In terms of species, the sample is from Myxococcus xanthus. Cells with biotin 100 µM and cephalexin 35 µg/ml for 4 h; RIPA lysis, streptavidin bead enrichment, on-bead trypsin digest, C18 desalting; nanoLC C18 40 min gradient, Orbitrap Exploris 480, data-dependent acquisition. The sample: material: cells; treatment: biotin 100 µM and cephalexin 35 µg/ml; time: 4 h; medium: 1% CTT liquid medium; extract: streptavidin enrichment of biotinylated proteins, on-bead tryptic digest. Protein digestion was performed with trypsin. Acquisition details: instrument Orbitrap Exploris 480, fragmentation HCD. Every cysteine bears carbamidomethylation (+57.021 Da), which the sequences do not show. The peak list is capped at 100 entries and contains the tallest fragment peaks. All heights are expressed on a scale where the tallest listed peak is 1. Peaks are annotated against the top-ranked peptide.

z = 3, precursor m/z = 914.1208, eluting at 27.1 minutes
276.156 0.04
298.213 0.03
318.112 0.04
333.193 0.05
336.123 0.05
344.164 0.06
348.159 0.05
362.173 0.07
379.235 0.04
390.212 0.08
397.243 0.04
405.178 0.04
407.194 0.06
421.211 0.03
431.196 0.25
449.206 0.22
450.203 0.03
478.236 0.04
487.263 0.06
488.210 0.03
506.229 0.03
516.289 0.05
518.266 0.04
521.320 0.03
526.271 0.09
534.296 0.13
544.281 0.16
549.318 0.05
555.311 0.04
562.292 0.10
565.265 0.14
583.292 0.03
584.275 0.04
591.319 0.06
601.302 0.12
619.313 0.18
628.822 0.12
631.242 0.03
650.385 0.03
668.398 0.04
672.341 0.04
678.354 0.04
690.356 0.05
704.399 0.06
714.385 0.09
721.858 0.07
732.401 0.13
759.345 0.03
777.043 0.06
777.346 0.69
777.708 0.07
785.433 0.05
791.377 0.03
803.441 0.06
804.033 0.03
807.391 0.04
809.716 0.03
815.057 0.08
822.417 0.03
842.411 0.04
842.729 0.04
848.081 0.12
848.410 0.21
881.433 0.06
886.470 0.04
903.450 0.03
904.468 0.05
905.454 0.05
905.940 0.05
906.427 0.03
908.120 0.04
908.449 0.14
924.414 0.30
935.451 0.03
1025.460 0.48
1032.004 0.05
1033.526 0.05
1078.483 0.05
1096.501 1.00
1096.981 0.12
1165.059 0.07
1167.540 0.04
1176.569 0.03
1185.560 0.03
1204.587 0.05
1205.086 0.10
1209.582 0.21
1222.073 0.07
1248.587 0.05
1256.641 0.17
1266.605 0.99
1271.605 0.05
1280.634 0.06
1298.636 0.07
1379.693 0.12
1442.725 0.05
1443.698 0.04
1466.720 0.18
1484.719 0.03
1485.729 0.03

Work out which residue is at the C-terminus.
K, lysine.

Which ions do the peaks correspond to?
y2 +WK at 333.193 | y3 +G at 390.212 | y8^2+ at 487.263 | y11 +PAD at 1256.641 | y11^2+ at 628.822 | y12 +W at 1442.725 | y12^2+ at 721.858 | y15^2+ +YSI at 903.450 | y17^2+ +EQ at 1032.004 | y19^2+ +HE at 1165.059 | y20^2+ +N at 1222.073 | y20^3+ at 815.057 | y21^2+ +V at 1271.605 | b3 +VVV at 298.213 | b5 +NH at 549.318 | b6 +E at 678.354 | b7 +E at 807.391 | b8 +Q at 935.451 | b10 +YS at 1185.560 | b11 +I at 1298.636 | b12 +W at 1484.719 | b13^2+ +P at 791.377 | b21^2+ at 1204.587 | b10-H2O at 1167.540 | b10-H2O^2+ at 584.275 | b11-H2O at 1280.634 | b12-H2O at 1466.720 | a5 at 521.320 | precursor-H2O^3+ at 908.120 | precursor-NH3^3+ at 908.449 | b21^2+ isotope at 1205.086 | b12 isotope at 1485.729

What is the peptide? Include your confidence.
1) VVVNHEEQYSIWPADRENALGWK: 0.99
Probably mixed in: ITM(ox)SLGIATFPDSAMEK (2+), giving y2 at 276.156 | b3 at 362.173 | y3 at 407.194 | b4 at 449.206 | y4 at 478.236 | b5 at 562.292 | y5 at 565.265 | b6 at 619.313 | y7 at 777.346 | y8 at 924.414 | y9 at 1025.460 | y10 at 1096.501 | y11 at 1209.582 | y12 at 1266.605 | y13 at 1379.693